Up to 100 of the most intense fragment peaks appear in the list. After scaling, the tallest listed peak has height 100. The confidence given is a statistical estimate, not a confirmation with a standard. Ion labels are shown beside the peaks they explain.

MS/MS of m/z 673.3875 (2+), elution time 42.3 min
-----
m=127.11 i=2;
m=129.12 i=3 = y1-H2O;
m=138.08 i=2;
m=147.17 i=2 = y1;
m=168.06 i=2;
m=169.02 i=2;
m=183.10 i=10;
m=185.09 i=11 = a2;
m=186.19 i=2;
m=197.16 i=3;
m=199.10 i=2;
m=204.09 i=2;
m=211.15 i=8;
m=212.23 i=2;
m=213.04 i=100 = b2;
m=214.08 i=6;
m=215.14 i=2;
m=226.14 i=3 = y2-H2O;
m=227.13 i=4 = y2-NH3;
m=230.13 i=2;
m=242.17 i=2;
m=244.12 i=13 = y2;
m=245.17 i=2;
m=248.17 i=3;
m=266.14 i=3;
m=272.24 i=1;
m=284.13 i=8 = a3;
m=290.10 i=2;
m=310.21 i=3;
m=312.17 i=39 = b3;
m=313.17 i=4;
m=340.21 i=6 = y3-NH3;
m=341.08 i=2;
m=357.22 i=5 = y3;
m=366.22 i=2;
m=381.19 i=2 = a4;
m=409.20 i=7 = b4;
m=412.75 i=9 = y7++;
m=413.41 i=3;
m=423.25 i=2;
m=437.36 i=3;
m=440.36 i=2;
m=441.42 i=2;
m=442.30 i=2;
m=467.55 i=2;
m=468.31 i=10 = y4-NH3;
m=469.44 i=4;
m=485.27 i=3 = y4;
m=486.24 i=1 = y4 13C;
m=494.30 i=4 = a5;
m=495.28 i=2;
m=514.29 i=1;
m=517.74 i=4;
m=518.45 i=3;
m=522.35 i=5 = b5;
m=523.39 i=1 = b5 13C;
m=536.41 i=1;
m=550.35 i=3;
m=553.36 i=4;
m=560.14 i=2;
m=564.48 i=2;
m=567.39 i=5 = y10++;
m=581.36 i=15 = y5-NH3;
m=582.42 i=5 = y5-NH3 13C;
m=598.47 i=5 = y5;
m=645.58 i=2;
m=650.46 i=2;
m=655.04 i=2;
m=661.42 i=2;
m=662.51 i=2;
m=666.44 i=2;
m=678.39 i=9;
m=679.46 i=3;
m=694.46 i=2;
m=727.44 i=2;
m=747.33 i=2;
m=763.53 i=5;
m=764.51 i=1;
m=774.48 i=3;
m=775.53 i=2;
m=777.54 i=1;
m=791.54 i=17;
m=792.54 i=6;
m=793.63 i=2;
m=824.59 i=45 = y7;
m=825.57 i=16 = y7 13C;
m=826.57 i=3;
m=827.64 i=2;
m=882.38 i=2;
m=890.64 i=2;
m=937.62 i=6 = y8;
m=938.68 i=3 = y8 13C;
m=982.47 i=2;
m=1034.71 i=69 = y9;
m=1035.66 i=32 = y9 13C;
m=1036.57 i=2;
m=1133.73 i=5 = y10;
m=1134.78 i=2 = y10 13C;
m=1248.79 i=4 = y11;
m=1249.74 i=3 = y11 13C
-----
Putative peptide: PDVPLPELQLPK
Confidence in the match: 99%
Not ruled out: none
Mods: none
Elemental formula: C63H104N14O18
Precursor mass error: -3.6 ppm
Intensity explained: 71%
Bonds covered: 10 of 11
Neutral mass: 1344.760 Da
Termini: one end was not made by the enzyme
Order not fixed by the main ion series: P6-E7

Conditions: Sample organism: Mus musculus. The sample: strain: C57BL/6J; material: sciatic nerve myelin fraction (pooled nerves); extract: myelin isolated by sucrose gradient ultracentrifugation. The enzyme used for digestion was trypsin. How were the spectra acquired? On Orbitrap Fusion Lumos, using HCD. Low-resolution MS/MS; allow 0.5 m/z on fragment masses.